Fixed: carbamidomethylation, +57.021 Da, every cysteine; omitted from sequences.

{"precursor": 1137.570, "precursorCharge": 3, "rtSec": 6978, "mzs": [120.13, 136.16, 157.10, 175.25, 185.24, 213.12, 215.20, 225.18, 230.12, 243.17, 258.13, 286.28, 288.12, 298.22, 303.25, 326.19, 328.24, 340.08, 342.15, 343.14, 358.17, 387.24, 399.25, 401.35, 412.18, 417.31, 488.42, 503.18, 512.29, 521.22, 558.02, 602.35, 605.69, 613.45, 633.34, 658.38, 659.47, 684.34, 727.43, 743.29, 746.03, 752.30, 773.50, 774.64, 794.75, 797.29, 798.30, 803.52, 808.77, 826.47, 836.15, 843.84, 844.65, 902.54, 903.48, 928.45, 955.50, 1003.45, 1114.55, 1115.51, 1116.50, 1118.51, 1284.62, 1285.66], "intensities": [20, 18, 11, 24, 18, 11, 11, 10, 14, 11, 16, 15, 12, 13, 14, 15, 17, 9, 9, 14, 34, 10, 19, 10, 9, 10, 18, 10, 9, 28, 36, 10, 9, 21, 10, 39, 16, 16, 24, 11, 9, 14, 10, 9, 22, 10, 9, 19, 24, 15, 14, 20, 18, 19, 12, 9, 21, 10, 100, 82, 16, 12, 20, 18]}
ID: (ac)-EADYYLNEHLPDIAIVDLGLPDEDGLSLIR
Match probability: 60%
Not ruled out: (ac)-EADYYLNEHIPDIAIVDLGLPDEDGLSLIR (30%)
I/L variants: identical fragment masses.
Neutral mass: 3409.688 Da
Matched peaks for the leading candidate: y(10)+ (1114.55), y(10)+ iso1 (1115.51), y(6)+ (658.38), y(10)++ (558.02), b(3)+ (358.17), b(4)+ (521.22), y(1)+ (175.25), y(18)++ (955.50), y(12)+ (1284.62), b(14)++ (843.84), y(8)+ (902.54), y(12)+ iso1 (1285.66), Y immonium (136.16), y(4)+ (488.42), y(6)+ iso1 (659.47), b(5)+ (684.34), y(2)+ (288.12), y(8)+ iso1 (903.48), a(2)+ (215.20), b(2)+ (243.17), y(1)-H2O+ (157.10), b(4)-H2O+ (503.18), y(7)++ (387.24), b(2)-H2O+ (225.18), y(3)+ (401.35), y(7)+ (773.50), b(6)+ (797.29), b(3)-H2O+ (340.08)

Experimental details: Sample conditions: organism: Salmonella enterica serovar Typhimurium; material: cells; medium: M9CA medium with glucose. The protein sample was treated with trypsin for digestion. The instrument used was Orbitrap Fusion Lumos. The fragment scans are low resolution (about ±0.5 m/z).